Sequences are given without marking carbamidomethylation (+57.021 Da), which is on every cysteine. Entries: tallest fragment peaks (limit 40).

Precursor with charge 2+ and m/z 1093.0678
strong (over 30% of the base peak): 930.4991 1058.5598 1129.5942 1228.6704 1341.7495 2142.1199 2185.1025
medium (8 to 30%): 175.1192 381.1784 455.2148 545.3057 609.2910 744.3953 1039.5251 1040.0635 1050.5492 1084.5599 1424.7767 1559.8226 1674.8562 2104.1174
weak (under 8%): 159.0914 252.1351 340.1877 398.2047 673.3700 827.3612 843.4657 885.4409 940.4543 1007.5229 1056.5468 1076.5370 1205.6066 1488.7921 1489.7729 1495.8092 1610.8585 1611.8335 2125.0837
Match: K[Carbamyl]PELDAM[Oxidation]LVAQSVAQQLER - leaning; [Carbamyl]-KPELDAM[Oxidation]LVAQSVAQQLER - doubtful
Taxon: Pseudomonas aeruginosa
Assignments for the leading candidate: y1 = 175.1192; y4 = 545.3057; y5 = 673.3700; y6 = 744.3953; y7 = 843.4657; y8 = 930.4991; y9 = 1058.5598; y10 = 1129.5942; y11 = 1228.6704; y12 = 1341.7495; y13 = 1488.7921; y14 = 1559.8226; y15 = 1674.8562; y18++ = 1007.5229; b3 = 398.2047; b9 = 1056.5468; y15-CH4SO = 1610.8585; b2-NH3 = 252.1351; b3-NH3 = 381.1784; b5-NH3 = 609.2910; b7-NH3 = 827.3612; b8-NH3 = 940.4543; b9-NH3 = 1039.5251; precursor-NH3++ = 1084.5599; internal-PEL = 340.1877; internal-PELD = 455.2148

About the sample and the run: Derived from Pseudomonas aeruginosa BWHPSA046. Sample details: strain: PAO1; material: total cell lysate; extract: streptavidin enrichment of desthiobiotin-clicked proteins. Digestion of the proteins employed trypsin. The data come from Q Exactive Plus. Processing: isotope clusters collapsed and converted to charge 1; other peaks left as measured.